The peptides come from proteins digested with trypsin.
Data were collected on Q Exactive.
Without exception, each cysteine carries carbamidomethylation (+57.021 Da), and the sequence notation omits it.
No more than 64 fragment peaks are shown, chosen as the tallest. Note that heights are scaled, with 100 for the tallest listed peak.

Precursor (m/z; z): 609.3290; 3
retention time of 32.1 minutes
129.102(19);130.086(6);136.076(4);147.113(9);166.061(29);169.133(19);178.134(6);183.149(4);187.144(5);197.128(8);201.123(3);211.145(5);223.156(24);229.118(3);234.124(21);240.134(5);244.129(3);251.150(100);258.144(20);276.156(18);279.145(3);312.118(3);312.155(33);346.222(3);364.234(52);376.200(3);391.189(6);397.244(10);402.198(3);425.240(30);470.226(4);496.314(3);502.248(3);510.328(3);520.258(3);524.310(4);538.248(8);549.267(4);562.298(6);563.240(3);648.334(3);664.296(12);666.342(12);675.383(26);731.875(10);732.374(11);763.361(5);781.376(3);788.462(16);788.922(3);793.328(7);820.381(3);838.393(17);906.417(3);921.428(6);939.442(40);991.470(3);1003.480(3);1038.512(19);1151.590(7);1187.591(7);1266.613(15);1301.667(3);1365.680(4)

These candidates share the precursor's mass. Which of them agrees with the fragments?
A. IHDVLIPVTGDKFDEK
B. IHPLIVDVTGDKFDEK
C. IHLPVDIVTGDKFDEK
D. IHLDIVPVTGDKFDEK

Choose C, IHLPVDIVTGDKFDEK.

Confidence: 0.99
Fragment annotation: 147.113 [y1 +K] | 276.156 [y2 +E] | 391.189 [y3 +D] | 538.248 [y4 +F] | 666.342 [y5 +K] | 781.376 [y6 +D] | 838.393 [y7 +G] | 939.442 [y8 +T] | 470.226 [y8 2+] | 1038.512 [y9 +V] | 1151.590 [y10 +I] | 1266.613 [y11 +D] | 1365.680 [y12 +V] | 731.875 [y13 2+ +P] | 251.150 [b2 +IH] | 364.234 [b3 +L] | 675.383 [b6 +PVD] | 788.462 [b7 +I] | 129.102 [y1-H2O] | 130.086 [y1-NH3] | 258.144 [y2-H2O] | 648.334 [y5-H2O] | 763.361 [y6-H2O] | 820.381 [y7-H2O] | 921.428 [y8-H2O] | 346.222 [b3-H2O] | 223.156 [a2] | 169.133 [internal PV-CO] | 183.149 [internal LP-CO] | 197.128 [internal PV] | 201.123 [internal VT] | 211.145 [internal LP] | 229.118 [internal DI] | 244.129 [internal DK] | 312.155 [internal PVD] | 402.198 [internal TGDK] | 425.240 [internal LPVD] | 524.310 [internal PVDIV] | 732.374 [y13 2+ M+1]